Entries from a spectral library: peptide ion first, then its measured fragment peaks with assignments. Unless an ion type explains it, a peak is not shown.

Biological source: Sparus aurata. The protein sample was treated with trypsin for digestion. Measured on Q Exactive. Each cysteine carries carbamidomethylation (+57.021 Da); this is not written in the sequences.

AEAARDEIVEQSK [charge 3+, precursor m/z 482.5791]
101.071 20 imm Q
102.055 63 imm E
129.102 66 y1-H2O
130.086 22 y1-NH3
147.112 34 y1
173.091 95 a2
201.086 44 b2
201.122 22 VE-CO internal
216.133 7 y2-H2O
229.117 11 VE internal
234.143 35 y2
344.190 9 y3-H2O
345.175 13 y3-NH3
362.201 13 y3
473.232 10 y4-H2O
491.242 18 y4
587.803 15 y10(2+)
590.311 22 y5
623.321 100 y11(2+)
678.838 10 y12-H2O(2+)
687.841 23 y12(2+)
743.326 23 b7
856.414 6 b8
Posterior probability: 99%

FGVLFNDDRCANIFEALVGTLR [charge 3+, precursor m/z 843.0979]
175.118 29 y1
177.101 9 a2
185.128 12 AL internal
185.164 12 VL-CO internal
205.096 54 b2
213.159 16 VL internal
215.138 9 TL internal
233.164 11 LF-CO internal
261.158 12 LF internal
270.180 13 GVL internal
276.169 8 a3
277.117 14 FE internal
304.164 70 b3
348.154 10 FEA internal
389.251 15 y3
417.247 9 b4
429.243 10 y4-NH3
446.270 52 y4
545.338 48 y5
658.421 36 y6
705.313 23 b12(2+)
729.458 65 y7
761.856 11 b13(2+)
762.356 11 b13(2+) isotope
810.434 19 y14(2+)
858.500 64 y8
867.947 25 y15(2+)
925.461 11 y16(2+)
982.480 42 y17(2+)
1005.568 86 y9
1056.015 100 y18(2+)
1104.042 9 y19-NH3(2+)
1112.557 68 y19(2+)
1118.657 12 y10
1190.605 10 y21(2+)
1232.692 10 y11
1409.620 19 b12
1522.706 8 b13
Posterior probability: 99%

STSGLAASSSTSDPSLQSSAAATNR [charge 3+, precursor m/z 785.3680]
167.079 9 PS-H2O internal
171.075 12 b2-H2O
173.090 10 AT internal
175.117 19 y1
185.090 13 PS internal
242.147 20 LQ internal
258.142 12 SGL internal
315.126 13 b4-H2O
333.137 9 b4
390.206 17 y3
461.244 19 y4
499.249 12 b6-H2O
532.281 42 y5
588.294 10 b7
601.805 13 y12(2+)
603.316 45 y6
690.348 40 y7
777.378 100 y8
887.428 10 y9-H2O
905.438 85 y9
1105.551 13 y11
1134.476 11 b13-H2O
1152.490 10 b13
1202.594 17 y12
Posterior probability: 90%